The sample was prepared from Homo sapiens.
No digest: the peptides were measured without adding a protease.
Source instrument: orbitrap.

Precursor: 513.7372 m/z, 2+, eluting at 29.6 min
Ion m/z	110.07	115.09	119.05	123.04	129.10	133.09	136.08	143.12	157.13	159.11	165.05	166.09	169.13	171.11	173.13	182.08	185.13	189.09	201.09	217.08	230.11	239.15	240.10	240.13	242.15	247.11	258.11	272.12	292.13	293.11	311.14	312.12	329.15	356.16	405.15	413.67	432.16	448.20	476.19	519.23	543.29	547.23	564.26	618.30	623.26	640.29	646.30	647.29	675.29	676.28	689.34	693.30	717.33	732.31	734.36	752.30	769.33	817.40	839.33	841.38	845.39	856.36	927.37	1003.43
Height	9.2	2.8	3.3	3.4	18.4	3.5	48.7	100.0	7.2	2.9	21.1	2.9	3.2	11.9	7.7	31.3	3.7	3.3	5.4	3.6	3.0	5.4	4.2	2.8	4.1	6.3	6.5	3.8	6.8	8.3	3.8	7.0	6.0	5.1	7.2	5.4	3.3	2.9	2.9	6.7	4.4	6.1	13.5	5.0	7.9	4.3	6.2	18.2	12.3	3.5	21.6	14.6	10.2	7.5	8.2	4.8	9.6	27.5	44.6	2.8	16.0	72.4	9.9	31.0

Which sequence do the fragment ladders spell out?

Taking the precursor at m/z 513.7372 with its charge of 2+, we get a neutral mass of 1025.460 Da.

y ladder as read from the C-terminus, with water plus a proton (19.018) as the base:
y1 182.08: +163.06 = Y
y? 640.29: +458.21 = a gap of unknown composition
y? 769.33: +129.04 = E
y? 856.36: +87.03 = S
Last y -> MH+ (whole peptide): 170.11 = perhaps A + V, or G + L/I (order unknown)

b ladder, starting at 1.007 for a proton, read from the N-terminus:
b2 171.11: +170.10 = perhaps A + V, or G + L/I (order unknown)
b? 543.29: +372.18 = a gap of unknown composition
b? 646.30: +103.01 = C
b? 717.33: +71.03 = A
b? 845.39: +128.06 = Q
Between the last b ion and the whole peptide (MH+ - H2O): 163.07 = Y

Given the precursor mass, the b ion at 543.29 and the y ion at 640.29 break bonds that are 156.11 apart: R

From these steps alone: {170.10}SERCAQY.

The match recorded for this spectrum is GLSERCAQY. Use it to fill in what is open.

170.10 = GL (calculated 170.106)
Total: 1025.460 Da calculated, 1025.460 Da from the precursor.

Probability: 0.99
Ion assignments:
Imm-Y 136.08
a2 143.12
b2 171.11
y1 182.08
int(SE-CO) 189.09
int(SE) 217.08
b3-H2O 240.13
y2-H2O 292.13
y2-NH3 293.11
int(SERC) 476.19
b5 543.29
a6 618.30
y5-NH3 623.26
y5 640.29
b6 646.30
a7 689.34
b7 717.33
y6-NH3 752.30
y6 769.33
a8 817.40
y7-NH3 839.33
b8 845.39
y7 856.36